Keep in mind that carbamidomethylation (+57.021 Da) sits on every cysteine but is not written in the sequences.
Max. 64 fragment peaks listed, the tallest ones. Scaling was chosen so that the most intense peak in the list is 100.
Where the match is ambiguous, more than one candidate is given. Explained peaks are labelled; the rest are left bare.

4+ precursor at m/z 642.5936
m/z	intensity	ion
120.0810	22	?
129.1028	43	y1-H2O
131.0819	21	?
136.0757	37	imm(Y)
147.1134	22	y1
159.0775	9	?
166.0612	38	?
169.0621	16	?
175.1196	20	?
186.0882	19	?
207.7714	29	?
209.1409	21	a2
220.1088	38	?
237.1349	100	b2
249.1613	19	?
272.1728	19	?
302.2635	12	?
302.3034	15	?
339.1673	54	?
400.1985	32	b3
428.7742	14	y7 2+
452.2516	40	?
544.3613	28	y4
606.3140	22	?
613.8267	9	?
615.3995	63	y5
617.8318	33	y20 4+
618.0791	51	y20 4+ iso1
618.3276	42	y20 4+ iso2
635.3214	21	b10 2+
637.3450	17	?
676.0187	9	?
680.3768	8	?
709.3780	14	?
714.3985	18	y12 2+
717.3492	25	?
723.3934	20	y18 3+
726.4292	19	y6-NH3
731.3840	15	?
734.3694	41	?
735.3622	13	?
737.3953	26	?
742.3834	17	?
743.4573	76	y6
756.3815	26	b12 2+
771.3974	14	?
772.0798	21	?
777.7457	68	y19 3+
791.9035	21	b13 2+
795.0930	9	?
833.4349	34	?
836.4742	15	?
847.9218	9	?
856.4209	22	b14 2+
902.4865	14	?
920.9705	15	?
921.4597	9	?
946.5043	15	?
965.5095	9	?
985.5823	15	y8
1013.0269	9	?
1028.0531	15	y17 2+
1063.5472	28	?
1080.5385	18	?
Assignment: VHYLEQQNKEIEAEIQALRQK (99%)
Modifications: none | Calculated mass: 2566.3503 Da | Mass error: -2.0 ppm | Matched intensity: 50% | Protein: Neurofilament medium polypeptide (NEFM, P07197) | Organism: Homo sapiens

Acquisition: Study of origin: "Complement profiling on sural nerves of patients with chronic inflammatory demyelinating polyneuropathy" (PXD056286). The material is from Homo sapiens. Recorded for this sample: material: sural nerve. Digestion was done with trypsin. Instrument: Q Exactive HF (fragmentation by HCD).